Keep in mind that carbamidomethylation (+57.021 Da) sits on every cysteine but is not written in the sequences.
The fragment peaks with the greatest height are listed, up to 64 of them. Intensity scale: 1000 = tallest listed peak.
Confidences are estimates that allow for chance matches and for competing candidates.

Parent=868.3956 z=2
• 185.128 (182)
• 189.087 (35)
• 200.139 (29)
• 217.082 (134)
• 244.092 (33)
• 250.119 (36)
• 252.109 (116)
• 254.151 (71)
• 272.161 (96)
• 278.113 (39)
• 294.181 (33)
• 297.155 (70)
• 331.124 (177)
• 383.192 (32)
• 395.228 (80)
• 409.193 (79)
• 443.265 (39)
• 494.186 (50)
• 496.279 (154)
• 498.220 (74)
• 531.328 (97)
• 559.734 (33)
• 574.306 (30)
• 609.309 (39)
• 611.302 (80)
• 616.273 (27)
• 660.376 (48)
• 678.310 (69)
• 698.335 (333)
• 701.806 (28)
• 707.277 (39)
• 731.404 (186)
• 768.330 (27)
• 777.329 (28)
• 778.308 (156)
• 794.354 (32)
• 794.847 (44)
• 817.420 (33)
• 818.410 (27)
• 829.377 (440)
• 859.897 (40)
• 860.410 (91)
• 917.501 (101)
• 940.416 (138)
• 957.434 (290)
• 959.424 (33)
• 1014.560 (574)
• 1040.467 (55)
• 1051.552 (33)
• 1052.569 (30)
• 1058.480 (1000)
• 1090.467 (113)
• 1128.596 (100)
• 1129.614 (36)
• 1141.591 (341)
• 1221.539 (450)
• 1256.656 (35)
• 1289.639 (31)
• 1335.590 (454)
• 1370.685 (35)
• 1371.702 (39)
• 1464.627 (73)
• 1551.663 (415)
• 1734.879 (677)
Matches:
1) AISENYTQMSDTTFK (0.99)
Precursor neutral mass: 1734.777 Da | Residues whose order the peaks leave open: A1-I2, F14-K15
Assignments:
  185.128 b2
  189.087 SE-CO internal
  217.082 SE internal
  244.092 EN internal
  250.119 NY-CO internal
  254.151 b3-H2O
  272.161 b3
  278.113 NY internal
  294.181 y2
  331.124 SEN internal
  383.192 b4-H2O
  395.228 y3
  494.186 SENY internal
  496.279 y4
  498.220 b5-NH3
  611.302 y5
  678.310 b6
  698.335 y6
  829.377 y7
  940.416 y8-NH3
  957.434 y8
  1040.467 y9-H2O
  1058.480 y9
  1221.539 y10
  1335.590 y11
  1464.627 y12
  1551.663 y13

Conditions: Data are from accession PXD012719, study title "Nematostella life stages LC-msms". The sample material stems from Nematostella vectensis. Proteins were digested with trypsin. Acquired on Q Exactive. Fragment m/z values are singly charged equivalents where a charge could be assigned, and as recorded otherwise.